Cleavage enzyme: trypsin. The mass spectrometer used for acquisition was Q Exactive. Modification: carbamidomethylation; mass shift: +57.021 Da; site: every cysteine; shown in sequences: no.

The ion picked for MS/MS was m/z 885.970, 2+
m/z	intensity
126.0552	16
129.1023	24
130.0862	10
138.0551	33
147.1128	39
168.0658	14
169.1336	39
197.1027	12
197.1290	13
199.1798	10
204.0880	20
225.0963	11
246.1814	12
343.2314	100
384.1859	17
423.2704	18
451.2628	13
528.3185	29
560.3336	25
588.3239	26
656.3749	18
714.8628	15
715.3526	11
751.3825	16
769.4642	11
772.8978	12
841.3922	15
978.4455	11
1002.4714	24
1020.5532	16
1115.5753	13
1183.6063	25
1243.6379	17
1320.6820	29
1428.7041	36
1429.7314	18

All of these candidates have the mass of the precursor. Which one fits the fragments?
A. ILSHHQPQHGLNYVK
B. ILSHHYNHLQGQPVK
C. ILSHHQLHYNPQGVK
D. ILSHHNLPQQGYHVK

Answer: B
The b and y ion matches total 7 for A, 18 for B, 9 for C and 7 for D.

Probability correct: 99%
Fragment ions: y1-H2O = 129.1023; y1-NH3 = 130.0862; y1 = 147.1128; int PV-CO = 169.1336; int SH-CO = 197.1027; int PV = 197.1290; a2 = 199.1798; int SH = 225.0963; y2 = 246.1814; y3 = 343.2314; a4 = 423.2704; b4 = 451.2628; y5 = 528.3185; a5 = 560.3336; b5 = 588.3239; y6 = 656.3749; b12^2+ = 714.8628; b6 = 751.3825; y7 = 769.4642; y13^2+ = 772.8978; b8 = 1002.4714; y9 = 1020.5532; b9 = 1115.5753; y10 = 1183.6063; b10 = 1243.6379; y11 = 1320.6820; b12 = 1428.7041